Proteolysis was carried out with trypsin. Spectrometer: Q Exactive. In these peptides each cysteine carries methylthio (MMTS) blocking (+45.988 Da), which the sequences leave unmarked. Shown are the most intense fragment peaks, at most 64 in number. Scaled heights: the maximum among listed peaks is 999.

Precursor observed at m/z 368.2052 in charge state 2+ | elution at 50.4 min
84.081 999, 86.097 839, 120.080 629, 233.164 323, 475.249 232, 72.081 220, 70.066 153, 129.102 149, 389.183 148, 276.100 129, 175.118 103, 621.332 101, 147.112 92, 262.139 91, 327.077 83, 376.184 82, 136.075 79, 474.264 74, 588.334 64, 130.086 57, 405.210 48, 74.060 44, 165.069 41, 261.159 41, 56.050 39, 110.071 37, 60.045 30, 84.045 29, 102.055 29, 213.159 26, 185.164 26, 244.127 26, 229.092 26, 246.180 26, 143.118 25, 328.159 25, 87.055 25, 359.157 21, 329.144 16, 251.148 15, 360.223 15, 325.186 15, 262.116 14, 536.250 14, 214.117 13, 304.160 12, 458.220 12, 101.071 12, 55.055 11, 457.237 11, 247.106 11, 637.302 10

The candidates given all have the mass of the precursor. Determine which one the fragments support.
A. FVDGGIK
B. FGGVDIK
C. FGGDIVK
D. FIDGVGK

Which one? D, FIDGVGK.

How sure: 95%
Identified fragments:
147.112  y1
360.223  y4
475.249  y5
588.334  y6
261.159  b2
376.184  b3
129.102  y1-H2O
130.086  y1-NH3
457.237  y5-H2O
458.220  y5-NH3
233.164  a2
214.117  internal GVG
329.144  internal DGVG
72.081  imm V
84.081  imm K-NH3
86.097  imm L/I
120.080  imm F